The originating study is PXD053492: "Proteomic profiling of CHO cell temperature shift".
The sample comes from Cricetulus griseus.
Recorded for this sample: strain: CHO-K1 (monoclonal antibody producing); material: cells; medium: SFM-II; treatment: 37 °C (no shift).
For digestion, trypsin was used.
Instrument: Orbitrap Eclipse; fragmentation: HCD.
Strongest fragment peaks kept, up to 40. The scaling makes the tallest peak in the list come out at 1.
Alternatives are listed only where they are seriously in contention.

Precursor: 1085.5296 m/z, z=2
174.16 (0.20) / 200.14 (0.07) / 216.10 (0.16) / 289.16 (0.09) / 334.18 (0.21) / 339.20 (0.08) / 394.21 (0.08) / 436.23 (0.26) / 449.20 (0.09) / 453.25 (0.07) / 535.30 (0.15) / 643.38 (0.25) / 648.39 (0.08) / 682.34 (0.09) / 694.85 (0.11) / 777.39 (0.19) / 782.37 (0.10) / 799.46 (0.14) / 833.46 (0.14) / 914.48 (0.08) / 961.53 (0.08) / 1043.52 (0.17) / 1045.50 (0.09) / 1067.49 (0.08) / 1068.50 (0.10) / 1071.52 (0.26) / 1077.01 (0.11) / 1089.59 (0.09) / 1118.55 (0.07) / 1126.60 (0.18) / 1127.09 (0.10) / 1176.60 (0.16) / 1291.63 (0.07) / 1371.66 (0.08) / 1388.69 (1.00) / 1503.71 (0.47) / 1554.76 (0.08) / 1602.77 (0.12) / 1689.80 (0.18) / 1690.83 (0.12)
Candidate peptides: {"LGYFSVDPDSQQGQLVFNR": 0.99}
Modifications: none
Chemical formula: C97H144N26O31
Theoretical neutral mass: 2169.0491 Da
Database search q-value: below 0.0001
Precursor neutral mass: 2169.045 Da
Residues the ladder does not order: L1-Y3, G13-Q14, N18-R19
Annotated peaks: internal SQ = 216.10 | y2 = 289.16 | b3 = 334.18 | y3 = 436.23 | internal FSVD = 449.20 | y4 = 535.30 | y5 = 648.39 | y12++ = 694.85 | b7 = 782.37 | y7 = 833.46 | y8 = 961.53 | prec-NH3++ = 1077.01 | y9 = 1089.59 | y10 = 1176.60 | y11 = 1291.63 | y12-NH3 = 1371.66 | y12 = 1388.69 | y13 = 1503.71 | y14 = 1602.77 | y15 = 1689.80